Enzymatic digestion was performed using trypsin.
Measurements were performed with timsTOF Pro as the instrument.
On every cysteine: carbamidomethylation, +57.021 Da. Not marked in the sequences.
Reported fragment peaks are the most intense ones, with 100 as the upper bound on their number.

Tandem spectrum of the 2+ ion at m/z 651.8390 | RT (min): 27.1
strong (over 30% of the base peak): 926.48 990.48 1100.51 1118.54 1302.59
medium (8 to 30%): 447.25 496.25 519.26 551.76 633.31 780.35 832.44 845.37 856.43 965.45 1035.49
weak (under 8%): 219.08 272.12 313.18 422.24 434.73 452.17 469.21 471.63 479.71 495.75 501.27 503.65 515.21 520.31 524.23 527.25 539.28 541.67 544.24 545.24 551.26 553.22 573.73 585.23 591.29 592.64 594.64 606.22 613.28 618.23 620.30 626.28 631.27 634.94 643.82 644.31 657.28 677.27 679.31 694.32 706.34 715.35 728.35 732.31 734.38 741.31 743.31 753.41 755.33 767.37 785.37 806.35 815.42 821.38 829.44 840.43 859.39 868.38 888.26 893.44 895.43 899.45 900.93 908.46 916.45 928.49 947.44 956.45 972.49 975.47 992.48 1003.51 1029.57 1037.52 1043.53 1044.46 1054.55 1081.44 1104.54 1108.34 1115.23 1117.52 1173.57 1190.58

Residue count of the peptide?
It has 12 residues.

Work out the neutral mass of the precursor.
1301.663 Da, where the mass equals 2 times (m/z − 1.00728).

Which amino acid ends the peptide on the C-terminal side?
Lysine, symbol K.

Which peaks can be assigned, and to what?
447.25	y4
633.31	y6 +DA
780.35	y7 +M(+15.99)
893.44	y8 +I
990.48	y9 +P
495.75	y9 2+
1118.54	y10 +Q
313.18	b3 +IAQ
785.37	b7
856.43	b8 +A
501.27	y5-NH3
926.48	y9-CH4SO
972.49	y9-H2O
1100.51	y10-H2O
551.26	y10-NH3 2+
767.37	b7-H2O
544.24	internal-PIM(+15.99)DA
631.27	internal-PIM(+15.99)DAS

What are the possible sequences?
IAQPIM(+15.99)DASVNK
Probability: 99%

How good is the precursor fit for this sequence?
m/z (calc) = 651.8397; error = -1.1 ppm.

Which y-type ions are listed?
y4, y6, y7, y8, y9 and y10.

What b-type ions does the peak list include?
b3, b7 and b8.

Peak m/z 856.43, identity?
m/z 856.43 is assigned as b8, that is, the first 8 residues (IAQPIMDA), charge 1+.